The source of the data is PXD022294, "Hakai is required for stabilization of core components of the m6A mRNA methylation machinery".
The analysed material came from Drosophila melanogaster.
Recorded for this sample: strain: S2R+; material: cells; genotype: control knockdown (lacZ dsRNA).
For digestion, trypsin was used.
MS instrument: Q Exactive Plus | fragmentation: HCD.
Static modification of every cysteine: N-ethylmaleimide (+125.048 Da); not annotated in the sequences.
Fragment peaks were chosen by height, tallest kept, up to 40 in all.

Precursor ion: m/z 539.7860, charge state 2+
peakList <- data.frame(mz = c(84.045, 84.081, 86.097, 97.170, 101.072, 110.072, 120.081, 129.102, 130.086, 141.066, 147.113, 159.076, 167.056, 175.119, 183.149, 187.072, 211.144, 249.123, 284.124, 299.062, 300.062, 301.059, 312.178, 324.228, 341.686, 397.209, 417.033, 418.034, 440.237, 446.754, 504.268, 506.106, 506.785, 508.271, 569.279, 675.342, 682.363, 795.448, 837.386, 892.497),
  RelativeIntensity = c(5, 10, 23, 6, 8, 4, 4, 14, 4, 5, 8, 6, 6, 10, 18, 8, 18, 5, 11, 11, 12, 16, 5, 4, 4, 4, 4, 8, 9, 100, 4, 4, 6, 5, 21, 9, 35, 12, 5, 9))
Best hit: ADPLLEQHR, 99%
Mods: none; Molecular formula: C46H75N15O15; Theoretical neutral mass: 1077.5567 Da; Mass error: +0.7 ppm; Matched intensity: 69%; Backbone bonds with an ion: 8 of 8; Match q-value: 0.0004; Protein: U5 small nuclear ribonucleoprotein 200 kDa helicase (Brr2, Q9VUV9); Residues: 945-953; Taxon: Drosophila melanogaster; Order not fixed by the main ion series: none
Fragment annotation: y7++ 446.754 | y5 682.363 | immonium L/I 86.097 | y4 569.279 | internal PL 211.144 | internal PL-CO 183.149 | y6 795.448 | b3 284.124 | y1 175.119 | y3 440.237 | y7 892.497 | b2 187.072 | immonium Q 101.072 | a2 159.076 | immonium E-H2O 84.045 | y2 312.178 | b4 397.209 | y8++ 504.268 | y5++ 341.686 | immonium H 110.072 | internal PLL 324.228